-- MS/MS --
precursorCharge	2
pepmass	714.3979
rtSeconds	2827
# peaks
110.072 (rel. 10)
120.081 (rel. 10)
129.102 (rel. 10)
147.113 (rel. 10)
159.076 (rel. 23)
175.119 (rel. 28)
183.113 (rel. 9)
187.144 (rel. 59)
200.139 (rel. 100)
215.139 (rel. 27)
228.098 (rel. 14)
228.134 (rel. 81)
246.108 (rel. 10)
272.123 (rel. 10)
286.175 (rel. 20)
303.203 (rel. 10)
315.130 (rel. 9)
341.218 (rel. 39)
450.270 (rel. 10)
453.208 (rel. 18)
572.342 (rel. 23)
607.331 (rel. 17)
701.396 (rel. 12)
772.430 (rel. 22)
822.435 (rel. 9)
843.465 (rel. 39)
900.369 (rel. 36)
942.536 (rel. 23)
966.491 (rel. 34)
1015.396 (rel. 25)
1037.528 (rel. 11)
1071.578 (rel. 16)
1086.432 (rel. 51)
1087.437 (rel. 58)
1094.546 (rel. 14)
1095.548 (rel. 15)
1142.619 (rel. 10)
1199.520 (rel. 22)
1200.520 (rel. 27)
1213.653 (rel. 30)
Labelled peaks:
y1 +K	147.113
y6	701.396
y7 +A	772.430
y8 +A	843.465
y9 +V	942.536
y10 +E	1071.578
y11 +A	1142.619
y12 +A	1213.653
y12++	607.331
b2 +TI	215.139
b3 +A	286.175
y1-H2O	129.102
a2	187.144
int. AAE	272.123
Suggested sequence: TIAAEVAAARPETK
ID confidence: almost certain
Mods: none
Calculated monoisotopic mass: 1426.7780 Da
Backbone bonds with an ion: 8 of 13
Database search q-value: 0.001
Protein: Thiamine biosynthetic bifunctional enzyme (A0A0F7SUP9)
Location: 555-568
Species: Phaffia rhodozyma
Observed mass: 1426.781 Da
Termini: one end was not made by the enzyme

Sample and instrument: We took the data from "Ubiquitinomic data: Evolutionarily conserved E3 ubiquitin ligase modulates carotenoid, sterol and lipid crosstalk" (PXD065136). Species: Phaffia rhodozyma. Sample conditions: strain: CBS 6938; genotype: wild type; material: cells; time: 12 h culture; extract: K-ε-GG ubiquitin remnant peptide enrichment. Digestion: trypsin. The instrument was Q Exactive HF-X, and the fragmentation method was HCD.